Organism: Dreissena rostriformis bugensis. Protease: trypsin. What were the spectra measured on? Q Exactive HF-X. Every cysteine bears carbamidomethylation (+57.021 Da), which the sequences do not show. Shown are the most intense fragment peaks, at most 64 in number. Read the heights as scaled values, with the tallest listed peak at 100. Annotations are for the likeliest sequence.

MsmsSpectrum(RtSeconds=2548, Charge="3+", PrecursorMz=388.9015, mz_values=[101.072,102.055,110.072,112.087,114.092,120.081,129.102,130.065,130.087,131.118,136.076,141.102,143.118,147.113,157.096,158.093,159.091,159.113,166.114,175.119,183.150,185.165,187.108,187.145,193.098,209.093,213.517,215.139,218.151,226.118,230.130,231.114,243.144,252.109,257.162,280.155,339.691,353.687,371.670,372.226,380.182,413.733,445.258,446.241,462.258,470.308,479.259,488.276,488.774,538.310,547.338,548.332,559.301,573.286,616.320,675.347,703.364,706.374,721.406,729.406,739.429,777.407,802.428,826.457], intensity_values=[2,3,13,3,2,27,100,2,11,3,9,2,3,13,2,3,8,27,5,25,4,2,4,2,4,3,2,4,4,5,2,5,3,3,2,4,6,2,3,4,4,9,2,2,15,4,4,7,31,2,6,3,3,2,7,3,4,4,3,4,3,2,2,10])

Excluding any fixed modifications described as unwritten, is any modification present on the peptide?
No, nothing to report.

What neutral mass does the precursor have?
Result 1163.683 Da; calc: (m/z − 1.00728) × 3.

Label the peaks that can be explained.
y1 +K at 147.113, y2 +A at 218.151, y4 +NF at 479.259, y5 +H at 616.320, y6 +L at 729.406, y7 +P at 826.457, y7(2+) at 413.733, y8(2+) +P at 462.258, y1-18 at 129.102, y1-17 at 130.087, internal-PPLH at 445.258, internal-PPLHN at 559.301, H immonium at 110.072, F immonium at 120.081

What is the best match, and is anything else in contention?
LKPPLHNFAK 0.99

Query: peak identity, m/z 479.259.
The annotation at m/z 479.259 is y4, which stands for the last 4 residues (NFAK), charge 1+.

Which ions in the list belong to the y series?
y1, y2, y4, y5, y6, y7 and y8.

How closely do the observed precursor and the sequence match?
Error in ppm: +1.0 (calculated m/z 388.9011).